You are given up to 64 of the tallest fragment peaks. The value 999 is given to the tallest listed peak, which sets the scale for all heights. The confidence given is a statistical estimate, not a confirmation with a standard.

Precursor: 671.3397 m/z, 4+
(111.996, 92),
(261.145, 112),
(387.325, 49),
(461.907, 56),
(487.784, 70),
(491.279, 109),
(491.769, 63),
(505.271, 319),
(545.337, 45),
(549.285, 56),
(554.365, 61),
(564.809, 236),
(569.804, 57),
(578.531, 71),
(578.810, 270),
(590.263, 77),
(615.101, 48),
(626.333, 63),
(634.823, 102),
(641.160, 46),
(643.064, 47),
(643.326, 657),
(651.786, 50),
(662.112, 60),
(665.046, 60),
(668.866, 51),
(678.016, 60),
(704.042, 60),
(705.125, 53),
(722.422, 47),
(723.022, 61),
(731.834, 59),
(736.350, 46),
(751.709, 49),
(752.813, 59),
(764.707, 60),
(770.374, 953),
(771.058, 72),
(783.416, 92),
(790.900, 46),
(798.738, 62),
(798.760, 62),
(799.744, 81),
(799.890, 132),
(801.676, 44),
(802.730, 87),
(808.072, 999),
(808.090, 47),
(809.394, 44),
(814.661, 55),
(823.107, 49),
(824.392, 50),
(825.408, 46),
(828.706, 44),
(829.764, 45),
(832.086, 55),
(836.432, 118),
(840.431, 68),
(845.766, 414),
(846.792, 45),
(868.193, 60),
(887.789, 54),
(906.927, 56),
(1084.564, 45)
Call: QRAKVAMSHFEPSEYIRYDLLE, probable
Molecular formula: C120H184N32O36S
Share of listed intensity explained: 53%
Backbone bonds with an ion: 7 of 21
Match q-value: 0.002
Order not fixed by the main ion series: Q1-H9, P12-E14, Y15-D19
What each peak is: 261.145 is y2 +LE | 1084.564 is y8 | 505.271 is b9++ | 578.810 is b10++ +F | 643.326 is b11++ +E | 799.890 is b14++ +PSE | 770.374 is b19+++ | 808.072 is b20+++ +L | 845.766 is b21+++ +L | 569.804 is b10-H2O++

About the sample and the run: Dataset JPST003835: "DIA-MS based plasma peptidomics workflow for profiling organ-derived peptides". The sample was prepared from Mus musculus. Conditions of this sample: material: cerebellum; extract: endogenous peptide extract. The peptides were not produced by a protease digestion step. The measurements were made on timsTOF HT.